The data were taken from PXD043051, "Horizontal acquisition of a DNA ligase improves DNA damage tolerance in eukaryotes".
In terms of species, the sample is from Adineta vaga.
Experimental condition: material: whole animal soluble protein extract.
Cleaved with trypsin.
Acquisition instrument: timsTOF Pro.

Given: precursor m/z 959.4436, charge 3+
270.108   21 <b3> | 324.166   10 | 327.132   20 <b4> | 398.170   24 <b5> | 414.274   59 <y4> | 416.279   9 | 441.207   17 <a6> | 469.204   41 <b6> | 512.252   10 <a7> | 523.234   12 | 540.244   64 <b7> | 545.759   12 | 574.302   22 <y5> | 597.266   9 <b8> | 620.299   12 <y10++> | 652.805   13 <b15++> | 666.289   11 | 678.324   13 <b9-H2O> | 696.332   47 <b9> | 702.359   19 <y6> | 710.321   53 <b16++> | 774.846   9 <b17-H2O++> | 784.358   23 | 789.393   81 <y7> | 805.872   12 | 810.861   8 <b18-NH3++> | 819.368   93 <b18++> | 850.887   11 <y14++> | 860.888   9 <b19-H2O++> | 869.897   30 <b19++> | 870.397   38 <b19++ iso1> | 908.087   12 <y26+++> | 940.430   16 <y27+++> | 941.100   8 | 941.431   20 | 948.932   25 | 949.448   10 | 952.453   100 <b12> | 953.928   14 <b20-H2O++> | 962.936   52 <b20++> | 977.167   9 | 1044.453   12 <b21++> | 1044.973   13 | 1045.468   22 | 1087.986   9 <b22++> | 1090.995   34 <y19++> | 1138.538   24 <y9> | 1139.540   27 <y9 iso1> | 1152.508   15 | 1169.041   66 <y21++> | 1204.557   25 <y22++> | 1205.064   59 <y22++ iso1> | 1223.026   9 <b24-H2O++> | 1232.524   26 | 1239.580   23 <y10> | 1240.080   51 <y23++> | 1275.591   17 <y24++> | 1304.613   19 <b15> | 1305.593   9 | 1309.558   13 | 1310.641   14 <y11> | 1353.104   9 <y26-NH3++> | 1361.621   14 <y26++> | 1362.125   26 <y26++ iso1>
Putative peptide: GPN(deam)GAAAGVGAQHSQDFATWYSQC(cam)PGLK
Assignment confidence: probable, 95%
Chemical formula: C125H182N36O41S
Calculated mass: 2875.2984 Da
Precursor error: +3.7 ppm
Intensity explained: 84%
Backbone bonds with an ion: 21 of 27
Source protein: Pyruvate dehydrogenase E1 component subunit beta (BJG266_LOCUS35482, A0A815HZX5)
Residues: 146-173
Observed mass: 2875.309 Da